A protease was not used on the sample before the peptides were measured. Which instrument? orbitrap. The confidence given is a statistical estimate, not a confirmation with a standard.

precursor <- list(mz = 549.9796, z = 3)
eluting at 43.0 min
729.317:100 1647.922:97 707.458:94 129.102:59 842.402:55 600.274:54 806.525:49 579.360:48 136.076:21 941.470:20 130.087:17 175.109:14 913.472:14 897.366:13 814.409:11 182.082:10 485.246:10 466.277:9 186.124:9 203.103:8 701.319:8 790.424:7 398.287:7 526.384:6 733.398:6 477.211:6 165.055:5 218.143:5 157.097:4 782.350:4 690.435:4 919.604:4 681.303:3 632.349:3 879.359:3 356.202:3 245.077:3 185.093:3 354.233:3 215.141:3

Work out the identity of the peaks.
- y1, 182.08
- y3, 466.28
- y4, 579.36
- y5, 707.46
- y5^2, 354.23
- y6, 806.53
- y7, 919.60
- b3, 356.20
- b4, 485.25
- b5, 600.27
- b6, 729.32
- b7, 842.40
- b8, 941.47
- y5-NH3, 690.44
- a6, 701.32
- a7, 814.41
- a8, 913.47
- p, 1647.92
- internal ED, 245.08
- internal KIR, 398.29
- internal KIRK, 526.38
- imm. Y, 136.08

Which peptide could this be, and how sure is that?
RAQEDELVKIRKY (near certain, 99%)